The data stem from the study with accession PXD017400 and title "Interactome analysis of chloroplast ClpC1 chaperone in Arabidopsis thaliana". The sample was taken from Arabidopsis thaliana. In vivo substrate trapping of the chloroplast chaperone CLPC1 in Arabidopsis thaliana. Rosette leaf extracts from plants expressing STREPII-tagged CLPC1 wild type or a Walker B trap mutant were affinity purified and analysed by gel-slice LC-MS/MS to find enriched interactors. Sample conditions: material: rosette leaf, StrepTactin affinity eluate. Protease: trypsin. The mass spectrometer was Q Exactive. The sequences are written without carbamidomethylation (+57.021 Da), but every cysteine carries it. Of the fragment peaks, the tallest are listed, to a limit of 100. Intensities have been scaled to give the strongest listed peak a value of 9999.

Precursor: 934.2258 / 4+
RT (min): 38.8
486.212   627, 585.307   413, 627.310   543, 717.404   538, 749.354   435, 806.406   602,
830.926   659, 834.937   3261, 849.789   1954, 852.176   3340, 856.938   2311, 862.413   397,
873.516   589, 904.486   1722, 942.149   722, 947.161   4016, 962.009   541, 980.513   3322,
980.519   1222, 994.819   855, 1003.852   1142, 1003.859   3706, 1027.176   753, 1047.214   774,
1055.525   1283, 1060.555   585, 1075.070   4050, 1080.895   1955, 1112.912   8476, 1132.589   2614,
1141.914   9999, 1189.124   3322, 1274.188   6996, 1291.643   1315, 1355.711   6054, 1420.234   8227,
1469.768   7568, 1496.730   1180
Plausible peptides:
* YFSPTEAVEYGIIDKVVYNERGSQDRGVVSDLK (strong)
Modified residues: none
Molecular formula: C166H257N43O55
Cleavages seen: 12 of 32
From protein: ATP-dependent Clp protease proteolytic subunit-related protein 4, chloroplastic (CLPR4, Q8LB10)
Taxon: Arabidopsis thaliana
Assigned peaks: 717.404 = y7, 873.516 = y8, 1075.070 = y19 2+, 1132.589 = y20 2+, 1189.124 = y21 2+, 1274.188 = y23 2+, 849.789 = y23 3+, 1355.711 = y24 2+, 1420.234 = y25 2+, 947.161 = y25 3+, 1469.768 = y26 2+, 1003.859 = y27 3+, 1112.912 = y30 3+, 834.937 = y30 4+, 1141.914 = y31 3+